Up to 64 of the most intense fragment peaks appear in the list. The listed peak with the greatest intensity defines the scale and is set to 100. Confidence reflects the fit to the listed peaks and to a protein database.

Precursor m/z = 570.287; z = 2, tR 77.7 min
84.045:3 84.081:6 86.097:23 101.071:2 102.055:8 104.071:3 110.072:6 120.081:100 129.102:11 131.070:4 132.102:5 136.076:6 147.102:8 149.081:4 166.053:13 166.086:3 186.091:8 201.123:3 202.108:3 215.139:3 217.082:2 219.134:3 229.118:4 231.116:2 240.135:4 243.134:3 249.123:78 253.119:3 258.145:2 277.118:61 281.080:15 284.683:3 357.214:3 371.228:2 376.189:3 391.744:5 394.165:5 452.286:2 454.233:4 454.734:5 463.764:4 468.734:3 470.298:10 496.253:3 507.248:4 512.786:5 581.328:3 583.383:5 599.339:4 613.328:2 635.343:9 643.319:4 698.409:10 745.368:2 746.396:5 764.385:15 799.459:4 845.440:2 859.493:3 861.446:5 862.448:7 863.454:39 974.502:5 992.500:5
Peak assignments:
ion	m/z
y1 +M(+15.99)	166.053
y2 +D	281.080
y3 +L	394.165
y4 +I	507.248
y5 +K	635.343
y6 +E	764.385
y7 +V	863.454
y8 +E	992.500
b2 +FE	277.118
b3 +V	376.189
b7	859.493
y2-CH4SO	217.082
y7-CH4SO	799.459
y7-H2O	845.440
a2	249.123
internal EV-CO	201.123
internal EV	229.118
internal EK-H2O	240.135
internal EK	258.145
internal VEK	357.214
internal EKI	371.228
internal VEKI	470.298
imm. E-H2O	84.045
imm. K-NH3	84.081
imm. L/I	86.097
imm. E	102.055
imm. F	120.081
Match: FEVEKILDM(+15.99)
Reliability: 99%
Modifications: oxidation on M9
Elemental formula: C51H82N10O17S
Calculated monoisotopic mass: 1138.5580 Da
Explained intensity: 72%
Cleavages seen: 8 of 8
Taxon: Homo sapiens
Neutral mass: 1138.559 Da
Order not fixed by the main ion series: none

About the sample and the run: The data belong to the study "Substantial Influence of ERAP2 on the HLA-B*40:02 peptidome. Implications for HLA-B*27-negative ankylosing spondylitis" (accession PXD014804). Sample: Homo sapiens. Conditions of this sample: strain: HMy2.C1R transfected with HLA-B*40:02; material: B lymphoblastoid cells; extract: HLA class I-bound peptides (W6/32 immunoaffinity, acid elution). The peptides were measured without protease digestion. Peptides were fragmented with HCD and the spectra were recorded on Q Exactive.